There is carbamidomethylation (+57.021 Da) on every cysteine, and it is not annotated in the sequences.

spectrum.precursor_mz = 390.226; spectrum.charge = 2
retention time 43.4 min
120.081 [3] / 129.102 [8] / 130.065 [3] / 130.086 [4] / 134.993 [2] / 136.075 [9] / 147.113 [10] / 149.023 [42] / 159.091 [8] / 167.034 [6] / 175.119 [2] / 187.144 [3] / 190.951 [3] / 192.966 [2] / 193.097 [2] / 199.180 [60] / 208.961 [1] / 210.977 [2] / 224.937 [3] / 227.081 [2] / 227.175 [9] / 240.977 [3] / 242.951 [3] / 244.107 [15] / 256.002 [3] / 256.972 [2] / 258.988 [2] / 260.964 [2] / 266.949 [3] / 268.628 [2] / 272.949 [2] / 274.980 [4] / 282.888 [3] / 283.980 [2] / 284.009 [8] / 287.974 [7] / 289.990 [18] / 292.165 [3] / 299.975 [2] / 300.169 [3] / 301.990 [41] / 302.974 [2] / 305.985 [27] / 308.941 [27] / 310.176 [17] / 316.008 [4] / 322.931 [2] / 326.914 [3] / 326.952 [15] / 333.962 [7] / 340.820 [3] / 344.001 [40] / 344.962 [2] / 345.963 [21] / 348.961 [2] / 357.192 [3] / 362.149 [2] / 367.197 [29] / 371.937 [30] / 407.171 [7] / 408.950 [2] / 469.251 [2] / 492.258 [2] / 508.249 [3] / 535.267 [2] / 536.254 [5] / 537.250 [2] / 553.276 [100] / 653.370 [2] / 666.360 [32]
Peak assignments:
y1 147.11
y2 310.18
y3 367.20
y4 553.28
y5 666.36
b2 227.18
y1-H2O 129.10
y1-NH3 130.09
y2-H2O 292.17
y4-H2O 535.27
y4-NH3 536.25
y4-NH3 2+ 268.63
a2 199.18
int. WG 244.11
int. IW 300.17
int. IWG 357.19
int. WGY 407.17
Y immonium 136.08
W immonium 159.09
Likeliest peptide: IIWGYK
Probability correct: 70%
Close rivals: LLWGYK - 30%
The I/L forms fit the peaks equally well.

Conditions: Sampled organism(s): Homo sapiens. Protease for the digest: trypsin. Precursors were fragmented using HCD.